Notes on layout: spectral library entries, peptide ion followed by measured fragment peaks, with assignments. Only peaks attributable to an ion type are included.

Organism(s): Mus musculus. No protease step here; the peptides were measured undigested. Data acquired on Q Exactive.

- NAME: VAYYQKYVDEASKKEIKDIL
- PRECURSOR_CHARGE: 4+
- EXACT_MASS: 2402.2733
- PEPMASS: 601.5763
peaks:
[101.070, 62] immonium Q | [102.055, 63] immonium E | [132.102, 90] y1 |
[136.076, 490] immonium Y | [143.118, 239] a2 | [171.113, 158] b2 |
[227.175, 24] y2-H2O | [245.186, 28] y2 | [1144.687, 45] y10 |
[1273.739, 73] y11 | [1388.754, 126] y12 | [1650.893, 167] y14 |
[1778.990, 139] y15 | [1890.037, 63] y16-NH3 | [2070.110, 337] y17 |
[2233.170, 1000] y18 | [2304.207, 800] y19
$$$$
Assignment confidence: 99%

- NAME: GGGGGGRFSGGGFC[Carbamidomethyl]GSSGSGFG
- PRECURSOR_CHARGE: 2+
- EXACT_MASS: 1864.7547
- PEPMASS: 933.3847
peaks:
[120.081, 967] immonium F | [133.043, 287] immonium C(cam) | [145.060, 130] int(SG) |
[223.107, 467] y2 | [232.091, 80] int(GSS) | [280.128, 261] y3 |
[292.128, 87] int(FSG) | [349.149, 258] y4-H2O | [367.159, 104] y4 |
[406.171, 245] y5-H2O | [424.179, 127] y5 | [499.238, 454] b7 |
[511.214, 391] y6 | [618.305, 92] a8 | [646.299, 320] b8 |
[655.267, 125] y8 | [678.269, 139] b16²⁺ | [733.336, 393] b9 |
[741.297, 223] b18-H2O²⁺ | [772.340, 79] b10-H2O | [784.814, 107] b19-H2O²⁺ |
[790.357, 389] b10 | [793.818, 280] b19²⁺ | [813.323, 305] b20-H2O²⁺ |
[815.291, 216] y9 | [847.382, 310] b11 | [887.362, 140] b12-NH3 |
[904.391, 419] b12 | [924.371, 108] precursor-H2O²⁺ | [924.883, 289] precursor-NH3²⁺ |
[1023.476, 426] a13 | [1051.469, 840] b13 | [1076.422, 77] y12 |
[1183.503, 96] a14 | [1211.484, 1000] b14 | [1268.514, 625] b15 |
[1355.548, 584] b16 | [1643.636, 674] b20 | [1762.722, 306] a21 |
[1772.713, 345] b21-H2O | [1790.727, 386] b21
$$$$
Assignment confidence: 99%